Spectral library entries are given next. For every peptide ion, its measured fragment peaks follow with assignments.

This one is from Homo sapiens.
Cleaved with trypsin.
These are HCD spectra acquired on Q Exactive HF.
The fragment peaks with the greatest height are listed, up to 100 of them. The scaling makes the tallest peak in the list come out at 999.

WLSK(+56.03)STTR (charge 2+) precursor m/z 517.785
72.082	70	?
72.388	21	?
74.061	30	imm(T)
77.101	20	?
81.709	30	?
84.082	225	?
86.097	131	imm(L/I)
101.072	21	?
104.054	35	?
108.717	17	?
110.072	71	?
126.092	117	?
129.103	25	?
130.066	107	?
132.081	84	?
134.197	18	?
140.107	259	?
142.544	17	?
143.118	53	?
150.696	18	?
157.134	20	?
158.093	29	y1-17
159.092	366	imm(W)
170.061	165	?
171.149	31	?
175.120	147	y1
185.167	30	?
187.088	49	?
187.145	75	?
197.094	28	?
200.144	86	?
201.125	28	internal-LS
205.081	60	?
215.139	25	?
217.020	41	?
227.154	45	?
244.111	46	?
246.109	30	?
255.150	302	?
272.177	462	a2
283.146	83	?
300.172	79	b2
303.226	58	?
312.977	39	?
346.227	27	?
352.122	33	?
377.214	33	y3
415.747	24	?
444.288	26	?
464.248	157	y4
473.989	25	?
500.273	79	?
509.277	67	parent-17^2+
545.312	41	?
589.334	28	?
648.372	128	y5
675.832	41	?
708.373	24	?
713.437	25	?
717.406	28	?
718.381	40	y6-17
731.409	23	?
735.251	48	?
735.401	999	y6
830.477	29	y7-18
848.486	389	y7
850.472	27	?
903.494	42	?
Confidence in the match: 90%